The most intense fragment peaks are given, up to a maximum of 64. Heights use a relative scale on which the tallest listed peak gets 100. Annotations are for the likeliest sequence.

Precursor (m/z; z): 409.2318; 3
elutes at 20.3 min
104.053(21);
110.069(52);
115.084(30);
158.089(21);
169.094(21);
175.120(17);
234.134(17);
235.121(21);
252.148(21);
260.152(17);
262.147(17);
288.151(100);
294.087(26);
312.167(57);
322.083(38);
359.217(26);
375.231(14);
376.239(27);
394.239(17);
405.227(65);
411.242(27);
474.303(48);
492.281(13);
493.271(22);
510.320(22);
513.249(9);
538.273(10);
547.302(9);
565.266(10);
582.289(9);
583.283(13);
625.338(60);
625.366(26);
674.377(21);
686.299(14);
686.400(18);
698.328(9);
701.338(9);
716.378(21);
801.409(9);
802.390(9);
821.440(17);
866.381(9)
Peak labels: y1 +R = 175.12; y4 +VVH = 510.32; b2 +HP = 235.12; b4 +AV = 405.23; b7 +PVD = 716.38; b3-H2O = 288.15
Peptide: HPAVPVDVVHR
Confidence: near certain, 99%
Modifications: none
Molecular formula: C55H88N18O14
Mass error: +0.7 ppm
Bond coverage: 4 of 10
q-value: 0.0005
Protein match: FKBP-type 22 kDa peptidyl-prolyl cis-trans isomerase (fklB, P0A9L3)
Residues: 50-60
Neutral mass: 1224.674 Da

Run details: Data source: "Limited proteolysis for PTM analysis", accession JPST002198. Proteolysis was carried out with trypsin. The data come from TripleTOF 5600.